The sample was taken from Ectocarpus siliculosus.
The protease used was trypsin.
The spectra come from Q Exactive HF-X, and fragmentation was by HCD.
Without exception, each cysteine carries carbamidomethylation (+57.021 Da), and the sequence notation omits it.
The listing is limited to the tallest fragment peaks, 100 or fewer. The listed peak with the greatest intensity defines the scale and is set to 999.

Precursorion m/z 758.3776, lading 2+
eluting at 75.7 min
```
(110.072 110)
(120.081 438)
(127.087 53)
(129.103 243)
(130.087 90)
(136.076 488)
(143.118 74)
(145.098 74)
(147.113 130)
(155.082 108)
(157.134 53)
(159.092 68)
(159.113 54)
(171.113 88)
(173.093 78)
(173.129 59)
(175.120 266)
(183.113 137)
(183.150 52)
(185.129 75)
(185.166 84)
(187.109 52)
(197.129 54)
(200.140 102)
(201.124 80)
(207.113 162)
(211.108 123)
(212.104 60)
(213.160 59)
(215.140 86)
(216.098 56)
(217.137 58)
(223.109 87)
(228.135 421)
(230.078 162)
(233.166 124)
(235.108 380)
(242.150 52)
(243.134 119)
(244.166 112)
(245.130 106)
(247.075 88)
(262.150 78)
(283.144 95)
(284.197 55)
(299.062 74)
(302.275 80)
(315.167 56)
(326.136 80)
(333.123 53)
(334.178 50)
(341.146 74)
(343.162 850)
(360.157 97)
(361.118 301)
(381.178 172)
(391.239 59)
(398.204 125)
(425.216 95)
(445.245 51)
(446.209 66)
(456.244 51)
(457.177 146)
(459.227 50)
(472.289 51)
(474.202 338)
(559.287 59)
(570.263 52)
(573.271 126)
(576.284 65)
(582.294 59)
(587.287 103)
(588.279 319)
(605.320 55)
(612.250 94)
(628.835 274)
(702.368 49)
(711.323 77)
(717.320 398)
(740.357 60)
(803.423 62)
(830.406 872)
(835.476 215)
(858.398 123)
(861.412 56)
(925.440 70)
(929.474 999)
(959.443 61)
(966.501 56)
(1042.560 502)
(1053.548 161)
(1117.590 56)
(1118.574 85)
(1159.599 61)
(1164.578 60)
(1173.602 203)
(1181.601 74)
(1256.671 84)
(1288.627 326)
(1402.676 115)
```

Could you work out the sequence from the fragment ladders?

Precursor m/z = 758.3776, charge = 2+, neutral mass = 1514.741 Da.

The y ladder begins at 19.018 (water plus a proton) and is read from the C-terminus:
y1 175.120: +156.102 = R
y2 262.150: +87.030 = S
y3 425.216: +163.066 = Y
y4 588.279: +163.063 = Y
y5 717.320: +129.041 = E
y6 830.406: +113.086 = L/I
y7 929.474: +99.068 = V
y8 1042.560: +113.086 = L/I
y9 1173.602: +131.042 = M
y10 1288.627: +115.025 = D
y11 1402.676: +114.049 = N
Remainder from the last y ion to MH+: 113.07 = L/I

b ladder from the N-terminus, baseline proton = 1.007:
b2 228.135: +227.128 = possibly A + R, or L/I + N, or Q + V
b3 343.162: +115.027 = D
b4 474.202: +131.040 = M
b5 587.287: +113.085 = L/I

Matched to INDMLVIEYYSR, 1514.744 Da calc. The ladders do not distinguish L from I.

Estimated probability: 0.99
Peak labels:
ion	m/z
Y immonium	136.08
y1	175.12
internal LV-CO	185.17
a2	200.14
b2-NH3	211.11
internal LV	213.16
internal IE-CO	215.14
internal ML-CO	217.14
b2	228.14
internal ND	230.08
internal IE	243.13
internal ML	245.13
internal DM	247.08
y2	262.15
a3	315.17
b3-NH3	326.14
b3	343.16
internal DML	360.16
internal NDM	361.12
y3	425.22
a4	446.21
b4-NH3	457.18
internal DMLV	459.23
b4	474.20
b5-NH3	570.26
b5	587.29
y4	588.28
y5	717.32
y6	830.41
y7	929.47
y8	1042.56
y9	1173.60
y10	1288.63
y11	1402.68